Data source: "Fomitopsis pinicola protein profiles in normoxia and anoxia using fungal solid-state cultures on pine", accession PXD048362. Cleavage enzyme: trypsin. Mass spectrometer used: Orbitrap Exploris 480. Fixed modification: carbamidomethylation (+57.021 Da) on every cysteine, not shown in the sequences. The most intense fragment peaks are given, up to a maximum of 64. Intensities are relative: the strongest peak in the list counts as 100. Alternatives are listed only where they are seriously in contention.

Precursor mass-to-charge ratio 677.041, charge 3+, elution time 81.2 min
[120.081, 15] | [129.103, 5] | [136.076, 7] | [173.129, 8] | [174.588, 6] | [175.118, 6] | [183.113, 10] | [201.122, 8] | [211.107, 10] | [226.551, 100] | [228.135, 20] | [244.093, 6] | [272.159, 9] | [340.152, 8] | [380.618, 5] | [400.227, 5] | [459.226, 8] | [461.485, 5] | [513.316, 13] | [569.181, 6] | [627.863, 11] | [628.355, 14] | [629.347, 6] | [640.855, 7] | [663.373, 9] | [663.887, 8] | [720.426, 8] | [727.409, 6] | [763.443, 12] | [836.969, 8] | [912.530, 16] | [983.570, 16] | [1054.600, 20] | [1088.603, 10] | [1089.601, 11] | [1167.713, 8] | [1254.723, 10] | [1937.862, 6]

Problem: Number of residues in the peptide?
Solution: 20 amino acid residues.

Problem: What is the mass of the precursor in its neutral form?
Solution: In daltons, 2028.101, from (m/z − 1.00728) × 3.

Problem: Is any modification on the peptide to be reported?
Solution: Negative.

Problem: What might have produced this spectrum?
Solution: LNEFSLASLAAGKVDLGPAR (near certain, 99%)

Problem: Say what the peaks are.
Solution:
- 120.081: imm(F)
- 173.129: int(SL-28)
- 175.118: y1
- 183.113: int(SL-18)
- 201.122: int(SL)
- 211.107: b2-17
- 228.135: b2
- 244.093: int(NE)
- 272.159: int(SLA)
- 340.152: b3-17
- 400.227: y4
- 513.316: y5
- 627.863: y13(2+)
- 663.373: y14(2+)
- 727.409: y7
- 763.443: y16(2+)
- 836.969: y17(2+)
- 912.530: y9
- 983.570: y10
- 1054.600: y11
- 1254.723: y13

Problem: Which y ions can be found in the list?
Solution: y1, y4, y5, y7, y9, y10, y11, y13, y14, y16 and y17.

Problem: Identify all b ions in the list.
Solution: b2.